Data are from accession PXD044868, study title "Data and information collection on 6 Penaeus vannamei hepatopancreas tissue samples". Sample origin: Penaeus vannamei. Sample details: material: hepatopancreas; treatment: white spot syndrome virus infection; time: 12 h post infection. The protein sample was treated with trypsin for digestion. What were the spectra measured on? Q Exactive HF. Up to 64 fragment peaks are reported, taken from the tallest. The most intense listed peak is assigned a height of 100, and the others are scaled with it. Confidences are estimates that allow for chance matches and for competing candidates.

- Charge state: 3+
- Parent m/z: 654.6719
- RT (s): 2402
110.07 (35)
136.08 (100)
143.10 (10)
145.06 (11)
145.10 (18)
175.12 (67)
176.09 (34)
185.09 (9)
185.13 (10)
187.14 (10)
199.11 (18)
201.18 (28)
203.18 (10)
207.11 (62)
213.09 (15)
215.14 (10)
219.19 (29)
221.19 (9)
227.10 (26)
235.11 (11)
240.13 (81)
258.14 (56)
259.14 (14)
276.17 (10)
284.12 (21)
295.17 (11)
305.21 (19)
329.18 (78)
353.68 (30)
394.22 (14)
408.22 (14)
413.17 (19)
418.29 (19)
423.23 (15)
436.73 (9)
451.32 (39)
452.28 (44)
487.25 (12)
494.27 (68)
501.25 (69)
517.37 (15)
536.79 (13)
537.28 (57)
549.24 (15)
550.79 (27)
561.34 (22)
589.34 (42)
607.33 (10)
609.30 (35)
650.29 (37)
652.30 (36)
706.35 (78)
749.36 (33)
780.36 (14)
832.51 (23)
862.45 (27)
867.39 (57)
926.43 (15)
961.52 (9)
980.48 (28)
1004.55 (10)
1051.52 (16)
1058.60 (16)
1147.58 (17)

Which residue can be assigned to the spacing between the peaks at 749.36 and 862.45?
It works out to 113.09, which fits leucine or isoleucine (L/I) (residue mass 113.08).

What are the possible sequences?
(itraq8)-FHPEGEVLVTAGMDR (very strong, 99%)

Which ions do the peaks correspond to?
- 329.18: int. VTAG
- 501.25: b6++
- 175.12: y1+
- 452.28: b1+
- 589.34: b2+
- 650.29: y6+
- 110.07: imm(H)
- 749.36: y7+
- 550.79: b7++
- 862.45: y8+
- 561.34: a2+
- 284.12: int. PEG
- 413.17: int. PEGE
- 1147.58: y11+
- 549.24: y5+
- 408.22: b4++
- 295.17: b2++
- 607.33: b8++
- 961.52: y9+
- 436.73: b5++

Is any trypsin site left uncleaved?
Missed sites: 0.